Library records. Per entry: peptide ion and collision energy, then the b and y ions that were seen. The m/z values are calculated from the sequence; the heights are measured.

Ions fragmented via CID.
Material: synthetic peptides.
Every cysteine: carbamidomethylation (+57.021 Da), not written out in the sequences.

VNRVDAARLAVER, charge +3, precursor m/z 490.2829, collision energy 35
{175.119, 90} (y1);{202.119, 1} (y3(2+));{214.119, 6} (b2);{292.661, 4} (b5(2+));{294.179, 3} (y5(2+));{304.162, 14} (y2);{328.180, 2} (b6(2+));{363.698, 26} (b7(2+));{370.220, 35} (b3);{372.230, 9} (y6(2+))
{403.230, 58} (y3);{407.748, 25} (y7(2+));{441.749, 118} (b8(2+));{443.267, 999} (y8(2+));{469.288, 19} (b4);{474.267, 99} (y4);{498.291, 10} (b9(2+));{500.780, 43} (y9(2+));{533.809, 83} (b10(2+));{550.315, 87} (y10(2+))
{583.344, 87} (b11(2+));{584.315, 619} (b5);{587.351, 138} (y5);{628.365, 5} (y11(2+));{647.865, 320} (b12(2+));{655.352, 35} (b6);{685.387, 5} (y12(2+));{726.389, 48} (b7);{743.452, 13} (y6);{814.489, 1} (y7)
{882.490, 1} (b8);{885.526, 1} (y8);{1000.553, 1} (y9);{1066.612, 1} (b10);{1165.680, 1} (b11)

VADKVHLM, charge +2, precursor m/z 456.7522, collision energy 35
{150.058, 96} (y1);{171.113, 343} (b2);{250.138, 3} (y4(2+));{257.155, 8} (b5(2+));{263.142, 396} (y2);{286.140, 110} (b3);{314.186, 67} (y5(2+));{325.685, 152} (b6(2+));{371.699, 417} (y6(2+));{382.227, 999} (b7(2+))
{400.201, 217} (y3);{407.218, 621} (y7(2+));{414.235, 106} (b4);{499.270, 171} (y4);{513.303, 106} (b5);{627.365, 189} (y5);{650.362, 817} (b6);{742.392, 882} (y6);{763.446, 174} (b7);{813.429, 256} (y7)

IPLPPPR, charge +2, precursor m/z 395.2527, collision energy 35
{175.119, 8} (y1);{211.144, 358} (b2);{233.642, 205} (y4(2+));{272.172, 6} (y2);{290.184, 219} (y5(2+));{324.228, 381} (b3);{338.711, 872} (y6(2+));{369.224, 102} (y3);{421.281, 51} (b4);{466.277, 999} (y4)
{518.334, 4} (b5);{579.361, 328} (y5);{615.386, 2} (b6);{676.414, 50} (y6)

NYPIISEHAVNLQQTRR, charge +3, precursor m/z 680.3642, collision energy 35
{216.638, 1} (y3(2+));{278.114, 34} (b2);{331.220, 1} (y2);{375.166, 8} (b3);{401.238, 2} (y6(2+));{432.268, 1} (y3);{458.260, 1} (y7(2+));{488.250, 6} (b4);{513.256, 2} (b9(2+));{543.312, 7} (y9(2+))
{601.334, 10} (b5);{611.842, 17} (y10(2+));{676.354, 1} (b12(2+));{676.363, 1} (y11(2+));{688.366, 1} (b6);{688.385, 1} (y5);{719.879, 53} (y12(2+));{776.421, 82} (y13(2+));{801.469, 1} (y6);{804.412, 1} (b14(2+))
{817.409, 2} (b7);{832.963, 35} (y14(2+));{854.936, 1} (b15(2+));{881.490, 999} (y15(2+));{915.512, 2} (y7);{932.987, 4} (b16(2+));{954.468, 2} (b8);{1014.580, 1} (y8);{1025.505, 1} (b9);{1085.617, 1} (y9)

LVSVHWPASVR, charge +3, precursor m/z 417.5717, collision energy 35
{137.597, 1} (y2(2+));{175.119, 1} (y1);{181.113, 1} (y3(2+));{213.160, 93} (b2);{265.158, 15} (y5(2+));{268.663, 1} (b5(2+));{274.187, 1} (y2);{300.192, 3} (b3);{358.198, 6} (y6(2+));{361.219, 14} (y3)
{361.703, 14} (b6(2+));{399.260, 9} (b4);{426.727, 19} (y7(2+));{432.257, 3} (y4);{445.748, 1} (b8(2+));{476.262, 14} (y8(2+));{489.264, 1} (b9(2+));{519.778, 999} (y9(2+));{529.309, 22} (y5);{536.319, 5} (b5)
{538.798, 1} (b10(2+));{569.312, 53} (y10(2+));{715.389, 5} (y6);{722.398, 2} (b6)

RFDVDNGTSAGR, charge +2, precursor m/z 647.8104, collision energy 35
{232.140, 7} (y2);{303.178, 49} (y3);{304.177, 46} (b2);{374.175, 9} (b6(2+));{390.210, 26} (y4);{419.204, 487} (b3);{453.209, 7} (b8(2+));{491.257, 28} (y5);{496.226, 3} (y10(2+));{518.272, 63} (b4)
{532.244, 34} (b10(2+));{548.279, 63} (y6);{569.760, 8} (y11(2+));{633.299, 999} (b5);{662.322, 977} (y7);{747.342, 41} (b6);{777.349, 87} (y8);{804.363, 31} (b7);{876.417, 554} (y9);{905.411, 48} (b8)
{991.444, 91} (y10);{992.443, 76} (b9);{1063.480, 63} (b10);{1120.502, 73} (b11);{1138.512, 112} (y11)